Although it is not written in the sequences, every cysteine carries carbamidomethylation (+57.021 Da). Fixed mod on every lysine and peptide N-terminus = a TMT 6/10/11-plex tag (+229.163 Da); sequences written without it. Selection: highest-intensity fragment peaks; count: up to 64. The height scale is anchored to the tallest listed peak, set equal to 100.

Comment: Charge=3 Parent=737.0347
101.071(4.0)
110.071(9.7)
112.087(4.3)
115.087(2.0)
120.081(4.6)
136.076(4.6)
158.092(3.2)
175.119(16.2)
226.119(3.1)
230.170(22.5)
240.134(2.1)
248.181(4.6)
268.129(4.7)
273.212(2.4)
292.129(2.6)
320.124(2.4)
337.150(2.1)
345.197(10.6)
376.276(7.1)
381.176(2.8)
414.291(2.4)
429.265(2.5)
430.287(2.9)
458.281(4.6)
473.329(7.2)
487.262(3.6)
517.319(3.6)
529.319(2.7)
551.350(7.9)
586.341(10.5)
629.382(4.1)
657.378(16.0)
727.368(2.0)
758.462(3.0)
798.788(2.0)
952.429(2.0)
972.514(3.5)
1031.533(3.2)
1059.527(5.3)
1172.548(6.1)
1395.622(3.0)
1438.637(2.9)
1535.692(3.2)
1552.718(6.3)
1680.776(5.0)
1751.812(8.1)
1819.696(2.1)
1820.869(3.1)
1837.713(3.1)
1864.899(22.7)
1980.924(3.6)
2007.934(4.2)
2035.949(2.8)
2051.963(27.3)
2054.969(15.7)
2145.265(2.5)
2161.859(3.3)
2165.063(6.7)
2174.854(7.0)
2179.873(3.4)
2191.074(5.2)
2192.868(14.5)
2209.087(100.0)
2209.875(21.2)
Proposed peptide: DLAGAPPGEVVGCFTPQSR, carrying a sodium ion in place of a proton (+21.982 Da) at an undetermined site
How sure: 0.90
Source protein: Plakophilin-3 (PKP3, Q9Y446) | Organism: Homo sapiens | Observed mass: 2208.082 Da
Assigned peaks:
101.071(4.0) (immonium Q)
110.071(9.7) (n/a)
112.087(4.3) (immonium R-17)
115.087(2.0) (n/a)
120.081(4.6) (immonium F)
136.076(4.6) (n/a)
158.092(3.2) (y1-17)
175.119(16.2) (y1)
226.119(3.1) (GAP internal)
230.170(22.5) (whole tag)
240.134(2.1) (n/a)
248.181(4.6) (n/a)
268.129(4.7) (n/a)
273.212(2.4) (n/a)
292.129(2.6) (n/a)
320.124(2.4) (n/a)
337.150(2.1) (n/a)
345.197(10.6) (b1)
376.276(7.1) (n/a)
381.176(2.8) (n/a)
414.291(2.4) (n/a)
429.265(2.5) (n/a)
430.287(2.9) (a2)
458.281(4.6) (b2)
473.329(7.2) (n/a)
487.262(3.6) (y4)
517.319(3.6) (n/a)
529.319(2.7) (b3)
551.350(7.9) (n/a)
586.341(10.5) (b4)
629.382(4.1) (a5)
657.378(16.0) (b5)
727.368(2.0) (n/a)
758.462(3.0) (n/a)
798.788(2.0) (n/a)
952.429(2.0) (y8)
972.514(3.5) (n/a)
1031.533(3.2) (a9)
1059.527(5.3) (b9)
1172.548(6.1) (n/a)
1395.622(3.0) (n/a)
1438.637(2.9) (y13-17)
1535.692(3.2) (y14-17)
1552.718(6.3) (y14)
1680.776(5.0) (y16)
1751.812(8.1) (y17)
1819.696(2.1) (n/a)
1820.869(3.1) (n/a)
1837.713(3.1) (n/a)
1864.899(22.7) (y18)
1980.924(3.6) (n/a)
2007.934(4.2) (n/a)
2035.949(2.8) (n/a)
2051.963(27.3) (n/a)
2054.969(15.7) (n/a)
2145.265(2.5) (n/a)
2161.859(3.3) (n/a)
2165.063(6.7) (n/a)
2174.854(7.0) (n/a)
2179.873(3.4) (n/a)
2191.074(5.2) (n/a)
2192.868(14.5) (n/a)
2209.087(100.0) (p)
2209.875(21.2) (n/a)

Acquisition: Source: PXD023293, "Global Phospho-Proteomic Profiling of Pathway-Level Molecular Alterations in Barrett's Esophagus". Biological source: Homo sapiens. Conditions of this sample: material: esophageal biopsy; multiplexed: Barrett's esophagus, paired adjacent normal and non-Barrett's control biopsies. The protein sample was treated with trypsin for digestion. Spectra from Q Exactive HF-X. Note that fragments of known charge are reported as if singly charged.